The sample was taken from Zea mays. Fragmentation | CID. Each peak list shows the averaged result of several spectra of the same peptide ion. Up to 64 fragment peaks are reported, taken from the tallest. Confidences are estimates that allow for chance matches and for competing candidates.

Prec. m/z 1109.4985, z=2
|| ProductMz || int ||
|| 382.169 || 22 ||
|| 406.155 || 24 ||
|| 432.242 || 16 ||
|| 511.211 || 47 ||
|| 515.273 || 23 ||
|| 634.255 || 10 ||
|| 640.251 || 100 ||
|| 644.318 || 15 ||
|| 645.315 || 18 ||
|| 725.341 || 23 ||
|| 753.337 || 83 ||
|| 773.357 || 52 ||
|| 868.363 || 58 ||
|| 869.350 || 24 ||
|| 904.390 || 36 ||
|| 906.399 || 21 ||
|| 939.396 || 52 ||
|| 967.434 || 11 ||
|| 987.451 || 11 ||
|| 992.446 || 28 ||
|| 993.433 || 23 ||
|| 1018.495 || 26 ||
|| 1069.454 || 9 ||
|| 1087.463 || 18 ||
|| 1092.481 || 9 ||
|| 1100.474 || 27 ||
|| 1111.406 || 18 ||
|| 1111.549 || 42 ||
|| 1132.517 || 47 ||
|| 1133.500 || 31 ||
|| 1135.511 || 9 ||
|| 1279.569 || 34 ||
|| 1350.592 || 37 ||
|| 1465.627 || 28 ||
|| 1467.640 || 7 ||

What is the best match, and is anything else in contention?
1) AYFEEIDAFDLMEESPSPK, near certain

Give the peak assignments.
b3 at 382.169; int. FEE at 406.155; b4 at 511.211; y5 at 515.273; b5 at 640.251; y6 at 644.318; a6 at 725.341; b6 at 753.337; y7 at 773.357; b7 at 868.363; y8 at 904.390; b8 at 939.396; y17^2+ at 992.446; prec-H2O^2+ at 1100.474; y10 at 1132.517; y11 at 1279.569; y12 at 1350.592; y13 at 1465.627

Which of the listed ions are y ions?
y5, y6, y7, y8, y10, y11, y12, y13 and y17.

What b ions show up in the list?
b3, b4, b5, b6, b7 and b8.